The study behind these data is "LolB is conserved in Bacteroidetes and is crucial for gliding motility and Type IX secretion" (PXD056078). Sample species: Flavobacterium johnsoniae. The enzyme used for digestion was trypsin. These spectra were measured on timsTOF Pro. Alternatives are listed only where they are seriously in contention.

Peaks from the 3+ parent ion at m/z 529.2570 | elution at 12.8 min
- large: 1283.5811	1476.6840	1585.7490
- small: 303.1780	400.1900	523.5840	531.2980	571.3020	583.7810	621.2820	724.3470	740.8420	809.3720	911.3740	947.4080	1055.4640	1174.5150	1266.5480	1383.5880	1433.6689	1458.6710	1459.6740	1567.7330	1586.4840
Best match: HS(-h2o)NVSNRYDLDQR (35%)
Precursor neutral mass: 1584.749 Da
Peak identities: 303.1780 -> y2, 400.1900 -> y3-H2O, 523.5840 -> precursor-NH3+++, 531.2980 -> y4, 583.7810 -> y9++, 621.2820 -> b6, 809.3720 -> y6, 1055.4640 -> b9, 1266.5480 -> b11-NH3, 1283.5811 -> b11, 1585.7490 -> precursor